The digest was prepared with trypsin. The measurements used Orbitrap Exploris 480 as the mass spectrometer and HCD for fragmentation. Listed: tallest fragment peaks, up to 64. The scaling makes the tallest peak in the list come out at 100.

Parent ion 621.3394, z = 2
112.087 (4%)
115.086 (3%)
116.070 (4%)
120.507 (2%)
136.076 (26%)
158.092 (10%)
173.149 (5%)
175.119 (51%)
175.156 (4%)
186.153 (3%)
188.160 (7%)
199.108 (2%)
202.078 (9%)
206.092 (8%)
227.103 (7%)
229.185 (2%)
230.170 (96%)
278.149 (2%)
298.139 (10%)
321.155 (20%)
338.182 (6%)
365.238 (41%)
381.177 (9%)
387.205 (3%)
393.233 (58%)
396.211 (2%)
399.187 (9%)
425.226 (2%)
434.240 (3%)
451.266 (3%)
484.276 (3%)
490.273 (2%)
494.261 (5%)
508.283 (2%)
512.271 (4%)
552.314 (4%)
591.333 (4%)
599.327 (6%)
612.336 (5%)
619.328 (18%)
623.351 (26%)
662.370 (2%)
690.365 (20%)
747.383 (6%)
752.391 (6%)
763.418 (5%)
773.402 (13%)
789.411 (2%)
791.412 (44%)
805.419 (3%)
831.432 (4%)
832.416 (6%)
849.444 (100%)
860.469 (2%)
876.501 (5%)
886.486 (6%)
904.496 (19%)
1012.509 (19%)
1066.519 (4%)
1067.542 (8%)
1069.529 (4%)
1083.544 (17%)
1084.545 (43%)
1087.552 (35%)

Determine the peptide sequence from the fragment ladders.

Precursor (2+) at m/z 621.3394: neutral mass 1240.664 Da.

y ions: C-terminus first, starting mass water plus a proton (19.018):
y1 175.119: +156.101 = R
y2 338.182: +163.063 = Y
y3 451.266: +113.084 = L/I
y4 552.314: +101.048 = T
y5 623.351: +71.037 = A
y6 752.391: +129.040 = E
y7 849.444: +97.053 = P
Final y -> MH+: 392.23 = Y with the terminal +229.16

b ions in order from the N-terminus, measured from a proton (1.007):
b1 393.233: +392.226 = Y with the terminal +229.16
b3 619.328: +226.095 = a gap, perhaps E + P
b4 690.365: +71.037 = A
b5 791.412: +101.047 = T
b6 904.496: +113.084 = L/I
Between the last b ion and the whole peptide (MH+ - H2O): 319.16 = a gap, perhaps R + Y

With a calculated mass of 1240.665 Da, (tmt)-YPEATIYR is the matched peptide. The masses do not tell L from I, so that choice is not read from the ladders.

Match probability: 99%
Fragment ions:
175.119  y1
338.182  y2
451.266  y3
552.314  y4
623.351  y5
752.391  y6
849.444  y7
425.226  y7++
393.233  b1
619.328  b3
690.365  b4
791.412  b5
904.496  b6
158.092  y1-NH3
321.155  y2-NH3
434.240  y3-NH3
831.432  y7-H2O
832.416  y7-NH3
773.402  b5-H2O
886.486  b6-H2O
365.238  a1
591.333  a3
662.370  a4
763.418  a5
876.501  a6
612.336  parent-H2O++
199.108  internal PE-CO
227.103  internal PE
298.139  internal PEA
399.187  internal PEAT
512.271  internal PEATI
112.087  Imm-R-NH3
136.076  Imm-Y
230.170  whole tag